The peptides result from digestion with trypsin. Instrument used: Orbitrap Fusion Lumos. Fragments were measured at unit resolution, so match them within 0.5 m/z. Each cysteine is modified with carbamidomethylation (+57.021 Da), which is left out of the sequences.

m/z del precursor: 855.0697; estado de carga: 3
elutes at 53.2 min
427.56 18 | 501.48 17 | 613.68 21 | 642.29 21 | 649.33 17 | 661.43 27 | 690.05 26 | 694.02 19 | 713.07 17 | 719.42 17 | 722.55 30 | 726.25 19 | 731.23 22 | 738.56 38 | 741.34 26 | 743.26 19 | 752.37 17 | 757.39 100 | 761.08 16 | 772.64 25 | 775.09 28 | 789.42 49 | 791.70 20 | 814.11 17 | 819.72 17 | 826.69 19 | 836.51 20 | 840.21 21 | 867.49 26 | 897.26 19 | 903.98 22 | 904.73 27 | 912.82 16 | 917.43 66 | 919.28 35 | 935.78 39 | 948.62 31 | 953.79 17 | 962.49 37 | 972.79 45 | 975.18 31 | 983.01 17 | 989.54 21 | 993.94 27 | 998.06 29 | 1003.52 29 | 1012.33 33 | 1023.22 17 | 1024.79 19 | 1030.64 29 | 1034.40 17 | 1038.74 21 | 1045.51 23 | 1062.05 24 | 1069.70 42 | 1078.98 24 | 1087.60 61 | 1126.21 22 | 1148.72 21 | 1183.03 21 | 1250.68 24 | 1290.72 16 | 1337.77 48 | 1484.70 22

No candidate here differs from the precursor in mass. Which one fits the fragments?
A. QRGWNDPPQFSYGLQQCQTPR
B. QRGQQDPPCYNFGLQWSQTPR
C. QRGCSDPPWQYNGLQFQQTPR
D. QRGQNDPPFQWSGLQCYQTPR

Pick A, QRGWNDPPQFSYGLQQCQTPR. Per candidate, the matched b and y ions number 16 for A, 4 for B, 2 for C and 1 for D.

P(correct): 0.99
Fragment assignments:
757.39  b6
917.43  y7
1087.60  y9
789.42  y6
1337.77  y11
1030.64  y8
661.43  y5
1250.68  y10
903.98  y15++
1484.70  y12
642.29  b5
836.51  b7-H2O
743.26  y12++
501.48  y4
1023.22  b17-H2O++